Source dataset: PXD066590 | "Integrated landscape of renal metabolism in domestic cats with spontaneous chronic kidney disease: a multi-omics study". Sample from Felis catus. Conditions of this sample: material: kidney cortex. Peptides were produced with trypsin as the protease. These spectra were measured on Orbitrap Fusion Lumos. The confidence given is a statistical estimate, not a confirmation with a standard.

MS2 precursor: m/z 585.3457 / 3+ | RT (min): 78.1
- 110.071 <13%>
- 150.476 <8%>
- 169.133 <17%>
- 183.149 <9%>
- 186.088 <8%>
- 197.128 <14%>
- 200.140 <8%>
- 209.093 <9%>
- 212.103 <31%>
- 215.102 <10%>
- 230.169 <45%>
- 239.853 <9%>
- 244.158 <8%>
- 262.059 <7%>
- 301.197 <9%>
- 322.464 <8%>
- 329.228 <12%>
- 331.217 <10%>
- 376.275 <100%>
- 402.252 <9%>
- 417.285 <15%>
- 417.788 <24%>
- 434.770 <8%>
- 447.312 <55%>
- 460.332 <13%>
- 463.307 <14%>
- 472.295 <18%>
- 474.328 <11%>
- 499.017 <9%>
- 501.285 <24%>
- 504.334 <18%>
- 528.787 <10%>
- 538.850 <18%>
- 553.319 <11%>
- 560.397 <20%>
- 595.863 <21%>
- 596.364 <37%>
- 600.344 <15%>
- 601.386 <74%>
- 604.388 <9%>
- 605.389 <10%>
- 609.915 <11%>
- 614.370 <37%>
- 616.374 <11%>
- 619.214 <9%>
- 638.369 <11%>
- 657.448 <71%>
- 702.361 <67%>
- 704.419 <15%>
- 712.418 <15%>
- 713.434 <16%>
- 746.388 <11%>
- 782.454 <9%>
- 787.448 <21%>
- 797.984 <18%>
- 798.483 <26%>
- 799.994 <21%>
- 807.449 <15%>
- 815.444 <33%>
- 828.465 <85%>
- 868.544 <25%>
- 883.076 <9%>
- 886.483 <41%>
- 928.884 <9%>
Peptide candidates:
1) (+229.16)-TQENIAPNPLAK(+229.16) 99%
PTMs: a TMT 6/10/11-plex tag on the N-terminus and a TMT 6/10/11-plex tag on K12 | Molecular formula: C72[13C]8H134N18[15N]2O23 | Backbone bonds with an ion: 8 of 11 | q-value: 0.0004 | Source protein: Organic solute carrier partner 1 (OSCP1, A0ABI7YXZ9) | Position in protein: 283-294 | Protein's organism: Felis catus | Observed mass: 1753.015 Da
Peaks accounted for:
- 230.169: whole tag
- 329.228: y4(2+)
- 331.217: b1
- 376.275: y1
- 447.312: y2
- 560.397: y3
- 657.448: y4
- 702.361: b4
- 787.448: a5
- 815.444: b5
- 868.544: y6
- 886.483: b6
Further peaks fit a co-eluting peptide: (+229.16)-EAAIVDPVQPQK(+229.16) (3+, m/z 585.01): b3 501.285, y2 504.334, y3 601.386, b4 614.370, b5 713.434, b6 828.465